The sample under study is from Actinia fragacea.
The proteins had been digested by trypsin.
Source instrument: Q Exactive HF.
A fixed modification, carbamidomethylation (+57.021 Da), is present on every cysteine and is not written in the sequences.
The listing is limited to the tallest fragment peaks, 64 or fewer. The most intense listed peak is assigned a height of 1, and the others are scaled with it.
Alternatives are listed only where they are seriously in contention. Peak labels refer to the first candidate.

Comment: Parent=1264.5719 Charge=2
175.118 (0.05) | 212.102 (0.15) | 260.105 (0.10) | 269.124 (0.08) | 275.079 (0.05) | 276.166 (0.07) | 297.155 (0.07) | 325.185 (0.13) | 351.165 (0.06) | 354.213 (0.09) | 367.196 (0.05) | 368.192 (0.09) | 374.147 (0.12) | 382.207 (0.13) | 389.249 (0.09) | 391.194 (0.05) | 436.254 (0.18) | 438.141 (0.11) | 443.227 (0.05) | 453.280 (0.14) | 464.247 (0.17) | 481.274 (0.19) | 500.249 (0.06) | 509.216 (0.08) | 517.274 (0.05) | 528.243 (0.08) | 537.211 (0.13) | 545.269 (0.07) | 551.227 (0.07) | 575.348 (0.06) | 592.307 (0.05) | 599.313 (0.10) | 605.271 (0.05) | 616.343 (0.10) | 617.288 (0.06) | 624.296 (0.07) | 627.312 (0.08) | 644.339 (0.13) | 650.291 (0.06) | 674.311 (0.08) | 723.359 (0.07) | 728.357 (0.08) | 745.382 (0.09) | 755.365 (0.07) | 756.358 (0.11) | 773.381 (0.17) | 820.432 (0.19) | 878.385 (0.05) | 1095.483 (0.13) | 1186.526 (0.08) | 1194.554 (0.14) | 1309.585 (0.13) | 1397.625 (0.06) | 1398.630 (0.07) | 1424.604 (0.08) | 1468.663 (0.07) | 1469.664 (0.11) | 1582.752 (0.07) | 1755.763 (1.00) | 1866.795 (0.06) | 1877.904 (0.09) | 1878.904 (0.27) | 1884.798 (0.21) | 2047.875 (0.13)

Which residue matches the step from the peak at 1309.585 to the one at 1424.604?
The separation is 115.019, consistent with aspartate (D) at residue mass 115.027.

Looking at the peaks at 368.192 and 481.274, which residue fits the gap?
The two peaks differ by 113.082; this matches leucine or isoleucine (L/I), residue mass 113.084.

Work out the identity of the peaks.
y1+	175.118
y2+	276.166
y3+	389.249
y5+	575.348
y7+	820.432
y9+	1095.483
y10+	1194.554
y11+	1309.585
y12+	1424.604
y15+	1755.763
y15++	878.385
y16+	1884.798
y17+	2047.875
y20++	1186.526
b4+	368.192
b5+	481.274
b6+	644.339
b7+	773.381
y16-H2O+	1866.795
b4-NH3+	351.165
b5-NH3+	464.247
b6-NH3+	627.312
b7-H2O+	755.365
b7-NH3+	756.358
a5+	453.280
a6+	616.343
a7+	745.382
PN internal	212.102
VC internal	260.105
GPN internal	269.124
PNL internal	325.185
GPNL internal	382.207
NLY internal	391.194
PNLYE internal	617.288

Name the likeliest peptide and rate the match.
1) VGPNLYEPSFDDVCDMNSVITR	99%

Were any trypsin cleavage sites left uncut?
None were missed.